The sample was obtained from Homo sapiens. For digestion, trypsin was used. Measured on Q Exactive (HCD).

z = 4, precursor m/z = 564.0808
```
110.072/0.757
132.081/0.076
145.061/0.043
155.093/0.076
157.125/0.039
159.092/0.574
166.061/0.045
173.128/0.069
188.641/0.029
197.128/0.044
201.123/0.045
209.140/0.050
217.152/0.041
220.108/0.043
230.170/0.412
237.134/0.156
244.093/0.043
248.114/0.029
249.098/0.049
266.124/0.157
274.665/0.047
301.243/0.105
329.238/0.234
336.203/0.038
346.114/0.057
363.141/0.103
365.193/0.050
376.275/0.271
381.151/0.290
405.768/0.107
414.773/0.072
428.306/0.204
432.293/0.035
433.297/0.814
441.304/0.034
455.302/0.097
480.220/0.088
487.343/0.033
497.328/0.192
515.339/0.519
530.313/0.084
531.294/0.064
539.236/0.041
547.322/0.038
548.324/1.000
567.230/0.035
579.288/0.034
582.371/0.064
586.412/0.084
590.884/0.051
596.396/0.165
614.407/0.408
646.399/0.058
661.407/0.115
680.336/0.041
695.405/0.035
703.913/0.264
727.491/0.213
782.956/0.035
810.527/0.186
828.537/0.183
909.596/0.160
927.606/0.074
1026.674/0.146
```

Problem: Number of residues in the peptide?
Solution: Length: 16 residues.

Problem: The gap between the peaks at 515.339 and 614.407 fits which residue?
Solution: The interval measures 99.068 and matches valine (V), residue mass 99.068.

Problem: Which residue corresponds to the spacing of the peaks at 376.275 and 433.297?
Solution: Spacing 57.022 -> glycine (G), residue mass 57.021.

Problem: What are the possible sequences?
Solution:
* [+229.1629]-VVSVLTVVHQDWLN[+0.9840]GK[+229.1629]	confident

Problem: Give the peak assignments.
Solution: imm. H 110.072 | imm. W 159.092 | int TV-CO 173.128 | y1++ 188.641 | int TV 201.123 | int VH-CO 209.140 | y2++ 217.152 | tag ion 230.170 | int VH 237.134 | int QD 244.093 | int HQ 266.124 | y3++ 274.665 | a1+ 301.243 | b1+ 329.238 | int VVH 336.203 | int VHQ 365.193 | y1+ 376.275 | int HQD 381.151 | b2+ 428.306 | y2+ 433.297 | int VHQD 480.220 | a3+ 487.343 | b3-H2O+ 497.328 | b3+ 515.339 | y3-H2O+ 530.313 | y3-NH3+ 531.294 | y3+ 548.324 | int HQDW 567.230 | b9++ 582.371 | a4+ 586.412 | b4-H2O+ 596.396 | b4+ 614.407 | b10++ 646.399 | y4+ 661.407 | b11-NH3++ 695.405 | b11++ 703.913 | b5+ 727.491 | b6-H2O+ 810.527 | b6+ 828.537 | b7-H2O+ 909.596 | b7+ 927.606 | b8+ 1026.674

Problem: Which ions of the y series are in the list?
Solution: y1, y2, y3 and y4.

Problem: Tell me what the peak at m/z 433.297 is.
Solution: You are looking at y2+ at m/z 433.297, which corresponds to the last 2 residues (GK), charge 1+.

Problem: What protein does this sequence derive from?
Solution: Immunoglobulin heavy constant gamma 2 (IGHG2, P01859), residues 181 to 196.

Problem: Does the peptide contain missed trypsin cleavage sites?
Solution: There are none.